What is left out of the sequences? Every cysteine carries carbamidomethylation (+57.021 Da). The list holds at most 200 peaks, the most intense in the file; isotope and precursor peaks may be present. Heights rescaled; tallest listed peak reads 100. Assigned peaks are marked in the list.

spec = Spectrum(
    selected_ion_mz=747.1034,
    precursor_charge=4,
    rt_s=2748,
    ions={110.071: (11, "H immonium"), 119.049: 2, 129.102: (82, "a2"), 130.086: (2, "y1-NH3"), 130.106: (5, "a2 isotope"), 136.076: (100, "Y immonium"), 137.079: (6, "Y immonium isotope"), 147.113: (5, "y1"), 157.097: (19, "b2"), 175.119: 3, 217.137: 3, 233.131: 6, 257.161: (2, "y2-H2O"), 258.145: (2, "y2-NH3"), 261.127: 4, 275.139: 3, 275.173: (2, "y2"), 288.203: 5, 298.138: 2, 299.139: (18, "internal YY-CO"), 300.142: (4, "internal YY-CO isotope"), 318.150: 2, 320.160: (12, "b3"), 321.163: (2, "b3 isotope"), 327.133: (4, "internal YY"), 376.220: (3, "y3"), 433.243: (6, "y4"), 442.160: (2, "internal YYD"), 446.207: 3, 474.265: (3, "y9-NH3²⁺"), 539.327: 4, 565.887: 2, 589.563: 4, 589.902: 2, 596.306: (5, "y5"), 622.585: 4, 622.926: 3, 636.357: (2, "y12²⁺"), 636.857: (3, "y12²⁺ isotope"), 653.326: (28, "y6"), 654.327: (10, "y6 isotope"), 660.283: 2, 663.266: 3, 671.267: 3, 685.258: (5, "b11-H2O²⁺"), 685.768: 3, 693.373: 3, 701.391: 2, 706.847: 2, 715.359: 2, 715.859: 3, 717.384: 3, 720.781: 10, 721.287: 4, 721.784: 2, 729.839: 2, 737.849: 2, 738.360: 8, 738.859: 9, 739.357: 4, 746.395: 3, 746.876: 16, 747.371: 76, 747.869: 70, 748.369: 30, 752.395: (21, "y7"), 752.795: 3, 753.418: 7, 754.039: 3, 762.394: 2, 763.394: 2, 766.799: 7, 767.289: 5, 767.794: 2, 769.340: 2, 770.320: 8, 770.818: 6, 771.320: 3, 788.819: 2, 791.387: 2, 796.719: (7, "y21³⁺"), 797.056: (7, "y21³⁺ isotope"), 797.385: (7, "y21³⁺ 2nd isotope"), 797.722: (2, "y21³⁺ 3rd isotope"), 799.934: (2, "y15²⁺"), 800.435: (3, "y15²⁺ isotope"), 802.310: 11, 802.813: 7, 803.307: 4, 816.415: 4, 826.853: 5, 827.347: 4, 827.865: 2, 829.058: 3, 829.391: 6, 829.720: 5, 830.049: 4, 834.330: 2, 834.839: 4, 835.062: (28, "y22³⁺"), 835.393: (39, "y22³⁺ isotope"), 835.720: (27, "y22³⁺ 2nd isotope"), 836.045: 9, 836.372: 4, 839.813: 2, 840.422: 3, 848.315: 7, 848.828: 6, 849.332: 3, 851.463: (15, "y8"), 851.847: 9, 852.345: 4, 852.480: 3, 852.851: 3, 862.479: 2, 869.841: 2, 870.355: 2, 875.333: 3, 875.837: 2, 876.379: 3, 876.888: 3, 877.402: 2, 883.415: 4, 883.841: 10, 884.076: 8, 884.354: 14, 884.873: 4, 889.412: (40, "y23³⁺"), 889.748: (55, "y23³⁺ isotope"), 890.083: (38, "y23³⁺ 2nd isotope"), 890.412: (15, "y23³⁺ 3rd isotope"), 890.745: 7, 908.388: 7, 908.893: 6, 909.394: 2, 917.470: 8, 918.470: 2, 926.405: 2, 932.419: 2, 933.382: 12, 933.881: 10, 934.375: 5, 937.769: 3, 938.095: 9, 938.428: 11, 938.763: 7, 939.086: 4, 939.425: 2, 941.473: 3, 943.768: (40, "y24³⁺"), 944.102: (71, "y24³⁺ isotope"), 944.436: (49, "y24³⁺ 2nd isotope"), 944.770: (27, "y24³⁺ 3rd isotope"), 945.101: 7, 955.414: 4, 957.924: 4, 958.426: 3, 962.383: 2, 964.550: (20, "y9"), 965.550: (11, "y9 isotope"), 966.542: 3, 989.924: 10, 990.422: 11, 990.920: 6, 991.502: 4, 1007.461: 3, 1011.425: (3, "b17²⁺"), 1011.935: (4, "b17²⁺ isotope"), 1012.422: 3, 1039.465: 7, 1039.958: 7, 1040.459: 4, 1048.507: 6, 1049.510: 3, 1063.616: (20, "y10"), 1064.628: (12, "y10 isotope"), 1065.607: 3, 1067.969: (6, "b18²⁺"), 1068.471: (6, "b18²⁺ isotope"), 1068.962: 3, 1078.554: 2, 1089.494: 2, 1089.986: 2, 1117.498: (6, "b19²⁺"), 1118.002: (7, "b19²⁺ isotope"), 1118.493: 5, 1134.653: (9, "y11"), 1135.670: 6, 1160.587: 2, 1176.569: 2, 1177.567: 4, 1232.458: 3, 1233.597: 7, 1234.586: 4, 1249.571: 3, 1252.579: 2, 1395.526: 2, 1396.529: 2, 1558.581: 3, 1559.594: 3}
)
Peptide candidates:
1. GVYYDENCDRDNVNHAVLVVGYGTQK - 99%
Chemical formula: C128H193N37O44S | Theoretical neutral mass: 2984.3723 Da | Precursor mass error: +4.1 ppm | Matched intensity: 54% | Backbone bonds with an ion: 17 of 25 | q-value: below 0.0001 | From protein: Cathepsin K (Ctsk, P55097) | Observed mass: 2984.384 Da | Order taken from the database: G1-V2, E6-D11, N12-N14
Likely also present: M[Oxidation]LGQMTDQVADLR/2 at m/z 747.36, with y1 175.119, b2 261.127, y2 288.203, b3 318.150, b4 446.207, y6 701.391, y8 917.470, y9 1048.507, y10 1176.569, y11 1233.597

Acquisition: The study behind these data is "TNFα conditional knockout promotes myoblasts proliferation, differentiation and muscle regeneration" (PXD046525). The specimen is from Mus musculus. Recorded for this sample: material: primary myoblasts; genotype: floxed control (Tnf flox); time: 2 days differentiation; extract: cytoplasmic protein fraction. For digestion, trypsin was used. Instrument: Orbitrap Exploris 480; fragmentation: HCD.